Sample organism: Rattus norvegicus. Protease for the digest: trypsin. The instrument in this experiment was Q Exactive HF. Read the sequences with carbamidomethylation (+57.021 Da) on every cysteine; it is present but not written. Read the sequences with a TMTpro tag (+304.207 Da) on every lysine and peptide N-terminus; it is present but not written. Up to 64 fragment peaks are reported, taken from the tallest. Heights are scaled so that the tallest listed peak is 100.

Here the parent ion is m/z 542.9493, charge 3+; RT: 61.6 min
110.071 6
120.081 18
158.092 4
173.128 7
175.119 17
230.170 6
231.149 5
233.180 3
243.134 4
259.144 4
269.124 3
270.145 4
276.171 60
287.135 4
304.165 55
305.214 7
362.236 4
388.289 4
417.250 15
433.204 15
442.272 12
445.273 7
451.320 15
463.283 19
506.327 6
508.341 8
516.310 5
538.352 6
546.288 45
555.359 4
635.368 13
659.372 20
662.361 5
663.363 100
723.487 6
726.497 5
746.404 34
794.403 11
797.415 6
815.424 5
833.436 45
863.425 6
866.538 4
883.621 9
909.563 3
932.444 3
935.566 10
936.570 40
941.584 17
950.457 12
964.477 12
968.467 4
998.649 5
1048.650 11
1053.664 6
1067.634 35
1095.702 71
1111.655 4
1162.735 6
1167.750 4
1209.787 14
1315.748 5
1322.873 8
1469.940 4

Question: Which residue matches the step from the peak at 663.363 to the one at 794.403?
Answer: Between the peaks lies a gap of 131.040, matching methionine (M), for which the residue mass is 131.040.

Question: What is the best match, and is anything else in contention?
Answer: GTAEMSSILEER - firm, 99%

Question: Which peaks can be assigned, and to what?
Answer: b4 (663.363), y2 (304.165), y7 (833.436), y4 (546.288), y6 (746.404), y5 (659.372), b2 (463.283), y1 (175.119), y3 (433.204), a4 (635.368), b7-H2O (950.457), y8 (964.477), b5 (794.403), cleaved tag (305.214), b2-H2O (445.273), b6-H2O (863.425), a3 (506.327), b3-H2O (516.310), y7-H2O (815.424), b7 (968.467), y2-NH3 (287.135), y1-NH3 (158.092), b1 (362.236), LE internal (243.134)

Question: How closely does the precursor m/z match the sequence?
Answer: Calculated m/z: 542.9491; error: +0.3 ppm.

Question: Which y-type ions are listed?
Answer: y1, y2, y3, y4, y5, y6, y7 and y8.